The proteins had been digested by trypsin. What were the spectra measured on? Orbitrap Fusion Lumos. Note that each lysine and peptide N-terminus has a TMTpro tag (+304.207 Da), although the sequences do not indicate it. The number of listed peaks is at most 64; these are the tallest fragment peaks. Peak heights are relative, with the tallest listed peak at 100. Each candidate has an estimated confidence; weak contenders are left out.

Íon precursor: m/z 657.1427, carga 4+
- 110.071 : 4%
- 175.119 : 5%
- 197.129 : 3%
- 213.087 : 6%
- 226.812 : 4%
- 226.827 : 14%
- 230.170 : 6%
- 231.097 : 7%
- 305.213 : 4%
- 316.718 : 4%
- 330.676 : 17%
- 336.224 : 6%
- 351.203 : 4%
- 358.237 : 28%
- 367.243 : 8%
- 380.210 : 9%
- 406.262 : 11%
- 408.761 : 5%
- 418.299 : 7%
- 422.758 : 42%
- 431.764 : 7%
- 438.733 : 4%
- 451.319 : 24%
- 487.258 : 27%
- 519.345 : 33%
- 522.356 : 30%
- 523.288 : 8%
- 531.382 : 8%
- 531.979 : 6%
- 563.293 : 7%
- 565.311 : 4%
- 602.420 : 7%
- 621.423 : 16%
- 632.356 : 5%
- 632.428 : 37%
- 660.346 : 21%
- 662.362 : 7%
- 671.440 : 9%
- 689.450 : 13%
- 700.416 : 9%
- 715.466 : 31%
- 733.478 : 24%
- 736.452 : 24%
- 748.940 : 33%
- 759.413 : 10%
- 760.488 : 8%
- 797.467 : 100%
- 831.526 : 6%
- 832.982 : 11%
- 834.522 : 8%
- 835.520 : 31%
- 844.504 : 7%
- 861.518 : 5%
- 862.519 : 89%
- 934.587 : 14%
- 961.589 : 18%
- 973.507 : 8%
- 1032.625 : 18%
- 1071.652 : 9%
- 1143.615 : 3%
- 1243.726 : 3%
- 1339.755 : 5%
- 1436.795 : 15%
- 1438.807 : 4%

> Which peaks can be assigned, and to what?
y1 +K at 451.319; y2 +A at 522.356; y3 +V at 621.423; y4 +D at 736.452; y5 +V at 835.520; y6 +V at 934.587; y7 +H at 1071.652; y9 +TA at 1243.726; y11^2+ +GV at 700.416; y12^2+ +P at 748.940; y13^2+ +P at 797.467; y13^3+ at 531.979; y14^2+ +A at 832.982; b1 +T at 406.262; b2 +L at 519.345; b3 +L at 632.428; b4 +T at 733.478; b5 +Q[Deamidated] at 862.519; b6 +V at 961.589; b7 +A at 1032.625; b4-18 at 715.466; b5-18 at 844.504; a5 at 834.522; internal TQ[Deamidated]-18 at 213.087; internal TQ[Deamidated] at 231.097; internal PPGV at 351.203; internal PPGVTA at 523.288; internal PGVTAH at 563.293; immonium H at 110.071; tag ion at 305.213

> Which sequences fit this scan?
1) TLLTQ[Deamidated]VAPPGVTAHVVDVAK [99%]

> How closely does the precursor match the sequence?
Taking 657.1422 as the calculated m/z, the error equals +0.7 ppm.

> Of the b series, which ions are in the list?
b1, b2, b3, b4, b5, b6 and b7.

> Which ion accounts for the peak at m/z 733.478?
The peak at m/z 733.478 comes from b4, that is, the first 4 residues (TLLT), charge 1+.